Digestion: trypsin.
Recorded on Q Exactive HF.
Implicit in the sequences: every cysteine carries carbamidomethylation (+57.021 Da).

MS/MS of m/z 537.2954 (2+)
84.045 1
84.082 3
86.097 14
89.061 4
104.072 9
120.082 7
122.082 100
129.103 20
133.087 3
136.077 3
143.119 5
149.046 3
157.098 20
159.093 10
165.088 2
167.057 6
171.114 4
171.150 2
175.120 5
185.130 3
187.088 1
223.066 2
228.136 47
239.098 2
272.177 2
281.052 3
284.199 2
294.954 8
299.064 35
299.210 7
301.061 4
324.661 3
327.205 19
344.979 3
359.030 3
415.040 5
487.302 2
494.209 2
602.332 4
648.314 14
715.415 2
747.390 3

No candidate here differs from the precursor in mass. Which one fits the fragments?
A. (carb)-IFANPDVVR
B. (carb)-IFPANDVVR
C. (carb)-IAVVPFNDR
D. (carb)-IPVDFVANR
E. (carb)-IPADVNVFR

Option C: (carb)-IAVVPFNDR. b and y ions matched in the spectrum: 2 for A, 3 for B, 7 for C, 2 for D and 2 for E.

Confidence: fairly confident, 90%
Fragment ions: y1 at 175.120, y5 at 648.314, y5++ at 324.661, y6 at 747.390, b1 at 157.098, b2 at 228.136, b3 at 327.205, a1 at 129.103, a3 at 299.210, immonium L/I at 86.097, immonium F at 120.082